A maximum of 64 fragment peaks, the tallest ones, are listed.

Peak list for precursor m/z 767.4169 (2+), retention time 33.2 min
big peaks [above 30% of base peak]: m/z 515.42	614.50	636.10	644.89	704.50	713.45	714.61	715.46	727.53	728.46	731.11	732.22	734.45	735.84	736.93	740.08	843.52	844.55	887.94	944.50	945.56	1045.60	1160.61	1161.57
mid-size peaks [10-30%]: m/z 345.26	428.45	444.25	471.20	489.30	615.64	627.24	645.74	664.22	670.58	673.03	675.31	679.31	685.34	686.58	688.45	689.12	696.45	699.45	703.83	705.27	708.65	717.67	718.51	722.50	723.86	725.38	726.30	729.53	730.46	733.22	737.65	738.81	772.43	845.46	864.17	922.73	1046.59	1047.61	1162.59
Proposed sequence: (cam)-TSKDTTASAVAVGLR 90%
Mods: carbamidomethylation on the N-terminus; Monoisotopic mass: 1532.8158 Da; Backbone bonds with an ion: 12 of 14; From protein: Trifunctional enzyme subunit alpha, mitochondrial (Hadha, Q8BMS1); Position in protein: 517-531; Taxon: Mus musculus; Neutral mass: 1532.819 Da
Peaks accounted for:
y3	345.26
y4	444.25
b4-18	471.20
b4	489.30
y5	515.42
y6	614.50
y6 isotope	615.64
y13^2	644.89
y7	685.34
y14^2	688.45
y8	772.43
y9	843.52
y9 isotope	844.55
y10	944.50
y10 isotope	945.56
y11	1045.60
y11 isotope	1046.59
y12	1160.61
y12 isotope	1161.57

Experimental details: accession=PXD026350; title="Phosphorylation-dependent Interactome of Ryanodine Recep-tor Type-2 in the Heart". The analysed material came from Mus musculus. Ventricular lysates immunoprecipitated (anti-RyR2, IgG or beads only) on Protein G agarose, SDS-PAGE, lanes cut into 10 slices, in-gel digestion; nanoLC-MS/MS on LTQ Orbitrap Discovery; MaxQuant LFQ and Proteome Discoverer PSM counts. Sample details: material: heart ventricle lysate; treatment: no antibody (beads only). The peptides result from digestion with trypsin. Instrument: LTQ Orbitrap Discovery (fragmentation by CID). MS2 resolution: low (0.5 m/z tolerance).